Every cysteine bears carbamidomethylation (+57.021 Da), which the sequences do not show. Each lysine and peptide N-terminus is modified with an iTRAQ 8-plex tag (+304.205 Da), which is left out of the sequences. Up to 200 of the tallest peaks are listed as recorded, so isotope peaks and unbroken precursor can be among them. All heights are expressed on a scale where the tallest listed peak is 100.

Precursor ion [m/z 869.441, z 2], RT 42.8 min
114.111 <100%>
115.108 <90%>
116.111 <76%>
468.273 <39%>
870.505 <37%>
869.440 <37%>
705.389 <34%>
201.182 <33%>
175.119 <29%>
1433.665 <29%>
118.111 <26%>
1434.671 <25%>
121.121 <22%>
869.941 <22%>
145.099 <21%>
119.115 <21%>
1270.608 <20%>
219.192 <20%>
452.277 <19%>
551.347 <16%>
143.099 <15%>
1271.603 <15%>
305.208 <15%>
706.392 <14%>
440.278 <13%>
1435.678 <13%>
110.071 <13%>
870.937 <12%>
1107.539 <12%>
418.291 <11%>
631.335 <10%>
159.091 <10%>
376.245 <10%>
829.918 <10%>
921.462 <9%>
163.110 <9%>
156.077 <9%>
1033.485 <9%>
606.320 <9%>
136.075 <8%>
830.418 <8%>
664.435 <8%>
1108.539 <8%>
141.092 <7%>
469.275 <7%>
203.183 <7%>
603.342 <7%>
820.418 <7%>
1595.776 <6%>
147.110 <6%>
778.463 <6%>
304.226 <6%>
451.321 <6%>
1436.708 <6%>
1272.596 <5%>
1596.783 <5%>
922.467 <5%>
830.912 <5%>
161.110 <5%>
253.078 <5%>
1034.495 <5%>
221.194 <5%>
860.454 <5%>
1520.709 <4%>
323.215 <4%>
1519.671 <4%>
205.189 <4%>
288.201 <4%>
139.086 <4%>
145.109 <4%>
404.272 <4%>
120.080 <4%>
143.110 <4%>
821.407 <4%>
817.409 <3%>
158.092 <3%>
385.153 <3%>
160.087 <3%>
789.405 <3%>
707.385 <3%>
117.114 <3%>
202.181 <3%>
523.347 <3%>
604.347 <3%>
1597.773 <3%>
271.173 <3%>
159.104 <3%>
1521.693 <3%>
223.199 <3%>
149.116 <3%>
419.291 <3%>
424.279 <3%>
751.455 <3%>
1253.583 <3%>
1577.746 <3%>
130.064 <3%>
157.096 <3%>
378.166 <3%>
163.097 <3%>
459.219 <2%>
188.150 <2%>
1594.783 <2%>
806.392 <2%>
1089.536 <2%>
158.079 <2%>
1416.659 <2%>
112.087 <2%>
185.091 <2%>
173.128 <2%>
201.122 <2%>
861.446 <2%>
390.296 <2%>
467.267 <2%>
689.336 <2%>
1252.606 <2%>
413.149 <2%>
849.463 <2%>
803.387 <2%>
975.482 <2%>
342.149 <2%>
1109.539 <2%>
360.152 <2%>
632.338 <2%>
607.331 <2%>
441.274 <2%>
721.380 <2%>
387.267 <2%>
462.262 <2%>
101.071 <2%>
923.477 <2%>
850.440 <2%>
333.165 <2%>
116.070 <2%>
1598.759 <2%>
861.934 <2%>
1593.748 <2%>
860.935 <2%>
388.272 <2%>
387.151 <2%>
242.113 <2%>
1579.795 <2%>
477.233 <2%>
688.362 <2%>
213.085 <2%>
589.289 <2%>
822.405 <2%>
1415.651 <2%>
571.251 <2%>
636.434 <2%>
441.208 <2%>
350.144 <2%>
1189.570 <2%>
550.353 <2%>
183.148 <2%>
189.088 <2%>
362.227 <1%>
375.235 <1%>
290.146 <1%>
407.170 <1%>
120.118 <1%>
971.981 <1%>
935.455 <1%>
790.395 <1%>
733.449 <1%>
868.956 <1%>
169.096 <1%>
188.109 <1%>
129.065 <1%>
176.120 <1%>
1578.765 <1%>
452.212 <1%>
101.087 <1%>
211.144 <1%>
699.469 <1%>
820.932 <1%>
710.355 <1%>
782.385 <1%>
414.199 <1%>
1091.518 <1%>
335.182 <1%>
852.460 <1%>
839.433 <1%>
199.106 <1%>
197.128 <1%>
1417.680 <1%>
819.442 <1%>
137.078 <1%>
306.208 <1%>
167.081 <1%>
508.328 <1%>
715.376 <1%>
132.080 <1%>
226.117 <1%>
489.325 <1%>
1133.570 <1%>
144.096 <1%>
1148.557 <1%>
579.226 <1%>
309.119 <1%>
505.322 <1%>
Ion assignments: y1 +R = 175.119, y2 +I = 288.201, y3 +S = 375.235, y4 +S = 462.262, y6 +GS = 606.320, y7 +V = 705.389, y8 +D = 820.418, y9 +T = 921.462, y10 +W = 1107.539, y11 +Y = 1270.608, b1 +Y = 468.273, b2 +Y = 631.335, b3 +W = 817.409, b5 +TD = 1033.485, b7 +VG = 1189.570, y1-NH3 = 158.092, y2-NH3 = 271.173, y6-NH3 = 589.289, y7-NH3 = 688.362, y8-NH3 = 803.387, y10-H2O = 1089.536, y11-H2O = 1252.606, y11-NH3 = 1253.583, a1 = 440.278, a2 = 603.342, p-NH3++ = 860.935, p++ = 869.440, imm(R-NH3) = 112.087, imm(Y) = 136.075, imm(W) = 159.091, tag reporter = 114.111, tag reporter = 115.108, tag reporter = 116.111, tag reporter = 117.114, tag reporter = 118.111, tag reporter = 119.115, tag reporter = 120.118, tag reporter = 121.121, imm(Y) isotope = 137.078, y1 isotope = 176.120, b1 isotope = 469.275, a2 isotope = 604.347, b2 isotope = 632.338, y7 isotope = 706.392, p++ isotope = 869.941, y9 isotope = 922.467, y9 2nd isotope = 923.477, b5 isotope = 1034.495, y10 isotope = 1108.539, y10 2nd isotope = 1109.539, y11 isotope = 1271.603, y11 2nd isotope = 1272.596
Candidate peptides:
#1 YYWTDVGSSSIR, secure
PTMs: only the fixed ones
Chemical formula: C72[13C]7H116N19[15N]O24
Calculated mass: 1736.8677 Da
Matched intensity: 53%
Bond coverage: 11 of 11
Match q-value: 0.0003
Protein: Nidogen-2 (C7M84_021317, A0A423S9W3)
Protein positions: 33-44
Measured neutral mass: 1736.867 Da

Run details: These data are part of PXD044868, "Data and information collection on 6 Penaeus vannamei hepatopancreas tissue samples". Sample organism: Penaeus vannamei. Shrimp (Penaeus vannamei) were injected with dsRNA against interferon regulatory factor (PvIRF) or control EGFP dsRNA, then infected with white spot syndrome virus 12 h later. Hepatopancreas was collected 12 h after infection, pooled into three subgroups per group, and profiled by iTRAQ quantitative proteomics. Sample details: material: hepatopancreas; treatment: white spot syndrome virus infection; time: 12 h post infection. The enzyme used for digestion was trypsin. MS/MS acquired on Q Exactive HF.